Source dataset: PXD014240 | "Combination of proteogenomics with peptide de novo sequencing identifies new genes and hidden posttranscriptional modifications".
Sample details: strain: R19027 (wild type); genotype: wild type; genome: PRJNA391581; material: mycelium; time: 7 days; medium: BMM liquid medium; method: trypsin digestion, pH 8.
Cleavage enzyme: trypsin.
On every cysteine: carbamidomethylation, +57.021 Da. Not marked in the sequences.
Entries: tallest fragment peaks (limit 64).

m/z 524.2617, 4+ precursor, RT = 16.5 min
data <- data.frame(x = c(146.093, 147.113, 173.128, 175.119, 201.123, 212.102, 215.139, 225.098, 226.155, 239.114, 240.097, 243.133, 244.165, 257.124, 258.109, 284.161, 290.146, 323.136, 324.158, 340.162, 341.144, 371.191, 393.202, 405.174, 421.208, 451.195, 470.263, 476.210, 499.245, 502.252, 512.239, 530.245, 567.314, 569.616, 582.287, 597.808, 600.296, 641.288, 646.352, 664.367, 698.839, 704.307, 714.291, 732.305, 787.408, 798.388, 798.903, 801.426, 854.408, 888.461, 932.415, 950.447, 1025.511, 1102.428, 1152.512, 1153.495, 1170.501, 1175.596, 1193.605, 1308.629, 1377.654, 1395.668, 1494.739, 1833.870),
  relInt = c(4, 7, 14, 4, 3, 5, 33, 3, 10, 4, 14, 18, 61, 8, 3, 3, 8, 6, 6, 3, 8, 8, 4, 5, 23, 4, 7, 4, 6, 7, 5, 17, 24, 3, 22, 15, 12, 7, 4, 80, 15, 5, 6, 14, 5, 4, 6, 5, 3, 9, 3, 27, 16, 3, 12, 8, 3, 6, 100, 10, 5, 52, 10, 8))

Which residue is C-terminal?
K, lysine.

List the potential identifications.
LEQQTVSDPAHSHPPPEPK
Confidence: 0.99

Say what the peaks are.
y1 (147.113), internal-TV-CO (173.128), internal-TV (201.123), a2 (215.139), internal-HS (225.098), y2-H2O (226.155), internal-EQ-H2O (240.097), b2 (243.133), y2 (244.165), internal-QQ (257.124), internal-EQ (258.109), y5++ (284.161), internal-PPE (324.158), b3 (371.191), internal-PPPE (421.208), y4 (470.263), b4 (499.245), internal-PAHSH (530.245), y5 (567.314), b5-H2O (582.287), b5 (600.296), y6-H2O (646.352), y6 (664.367), y15++ (798.388), y7 (801.426), y8 (888.461), y9 (1025.511), y11-H2O (1175.596), y11 (1193.605), y12 (1308.629), y13-H2O (1377.654), y13 (1395.668), y14 (1494.739)

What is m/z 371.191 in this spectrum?
The ion at m/z 371.191 is b3, corresponding to the first 3 residues (LEQ), charge 1+.

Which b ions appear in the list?
b2, b3, b4 and b5.